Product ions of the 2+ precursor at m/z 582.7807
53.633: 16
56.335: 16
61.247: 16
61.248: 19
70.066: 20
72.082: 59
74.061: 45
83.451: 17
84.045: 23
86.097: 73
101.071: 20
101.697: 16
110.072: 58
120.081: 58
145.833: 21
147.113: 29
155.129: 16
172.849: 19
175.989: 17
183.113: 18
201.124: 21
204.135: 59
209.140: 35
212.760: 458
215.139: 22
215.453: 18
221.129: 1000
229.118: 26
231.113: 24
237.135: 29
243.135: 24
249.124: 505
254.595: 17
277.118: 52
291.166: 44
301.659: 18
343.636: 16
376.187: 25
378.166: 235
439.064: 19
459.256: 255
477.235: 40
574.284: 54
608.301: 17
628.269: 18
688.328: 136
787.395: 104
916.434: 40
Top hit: TFEVNDPASGK (99%)
Modified residues: none
Molecular formula: C50H77N13O19
Calculated monoisotopic mass: 1163.5459 Da
Precursor mass error: +0.8 ppm
Explained intensity: 73%
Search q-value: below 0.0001
Source protein: succinate-semialdehyde dehydrogenase [NAD(P)(+)] (CNAG_01027, J9VTS1)
Protein's organism: Cryptococcus neoformans
Neutral mass: 1163.547 Da
Residues whose order the peaks leave open: T1-F2, P7-A8
Matched peaks: 70.066 is immonium P, 72.082 is immonium V, 74.061 is a_1, 84.045 is immonium E-H2O, 120.081 is immonium F, 147.113 is y_1, 201.124 is int(EV-CO), 204.135 is y_2, 221.129 is a_2, 229.118 is int(EV), 231.113 is b_2-H2O, 249.124 is b_2, 277.118 is int(FE), 291.166 is y_3, 376.187 is int(FEV), 378.166 is b_3, 459.256 is y_5, 477.235 is b_4, 574.284 is y_6, 688.328 is y_7, 787.395 is y_8, 916.434 is y_9

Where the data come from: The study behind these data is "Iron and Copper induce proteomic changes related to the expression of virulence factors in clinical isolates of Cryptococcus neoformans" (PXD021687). The origin of the sample is Cryptococcus neoformans VNI. Conditions of this sample: strain: clinical isolate 2807 (VNI); material: cytoplasmic protein extract of yeast cells; medium: minimal medium. Enzymatic digestion was performed using trypsin. Acquisition instrument: Q Exactive HF.